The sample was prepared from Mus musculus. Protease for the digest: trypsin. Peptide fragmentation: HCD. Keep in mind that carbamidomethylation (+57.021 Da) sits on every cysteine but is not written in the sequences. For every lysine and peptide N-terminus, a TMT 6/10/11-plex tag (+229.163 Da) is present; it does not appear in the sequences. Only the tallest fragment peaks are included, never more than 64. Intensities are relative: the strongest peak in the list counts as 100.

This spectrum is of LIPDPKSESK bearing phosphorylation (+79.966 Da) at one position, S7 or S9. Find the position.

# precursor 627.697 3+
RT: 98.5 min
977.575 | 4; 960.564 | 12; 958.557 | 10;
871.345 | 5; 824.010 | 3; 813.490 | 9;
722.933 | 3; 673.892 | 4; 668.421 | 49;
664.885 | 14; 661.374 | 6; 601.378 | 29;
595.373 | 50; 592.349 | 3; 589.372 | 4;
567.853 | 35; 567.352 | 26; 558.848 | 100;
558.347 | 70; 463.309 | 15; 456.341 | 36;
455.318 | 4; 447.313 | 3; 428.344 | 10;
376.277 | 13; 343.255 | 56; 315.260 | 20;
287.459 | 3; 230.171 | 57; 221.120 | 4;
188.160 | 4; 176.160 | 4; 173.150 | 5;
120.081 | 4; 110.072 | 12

Ion evidence (y2 at 463.309 and y3 at 592.349) fits S7, not S9. S7 is the modified position, so the peptide reads LIPDPKS[+79.9663]ESK.

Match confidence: 0.99
Annotation: 376.277 = y1; 463.309 = y2; 592.349 = y3; 343.255 = b1; 456.341 = b2; 668.421 = b4; 661.374 = y4-H3PO4; 558.347 = y6-H3PO4^2; 315.260 = a1; 428.344 = a2; 455.318 = internal PK; 230.171 = intact tag